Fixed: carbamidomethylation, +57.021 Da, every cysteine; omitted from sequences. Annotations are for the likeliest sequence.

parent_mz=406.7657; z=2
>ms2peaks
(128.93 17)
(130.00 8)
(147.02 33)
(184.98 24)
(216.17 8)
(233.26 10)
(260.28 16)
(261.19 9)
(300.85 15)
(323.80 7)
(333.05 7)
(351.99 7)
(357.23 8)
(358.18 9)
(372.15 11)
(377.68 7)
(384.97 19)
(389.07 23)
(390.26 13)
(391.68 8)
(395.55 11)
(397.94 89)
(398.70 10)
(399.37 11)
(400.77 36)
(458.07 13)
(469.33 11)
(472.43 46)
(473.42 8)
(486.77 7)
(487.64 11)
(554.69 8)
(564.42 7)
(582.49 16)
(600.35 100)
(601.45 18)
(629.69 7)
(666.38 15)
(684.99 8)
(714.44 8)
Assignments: y1 147.02; y5 600.35; y5^2 300.85; y6^2 357.23; b6 666.38; y4-18 469.33; a2 184.98; p-18^2 397.94; y5+i 601.45
Possible peptides: {"VILKPDK": "65%", "VLQP[+15.9949]VLK": "5%"}
Different peptides fit this precursor.

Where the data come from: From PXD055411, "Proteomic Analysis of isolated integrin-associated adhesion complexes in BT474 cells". The sample analysed here came from Homo sapiens. Data were collected on LTQ FT. Fragment m/z values are accurate only to about 0.5.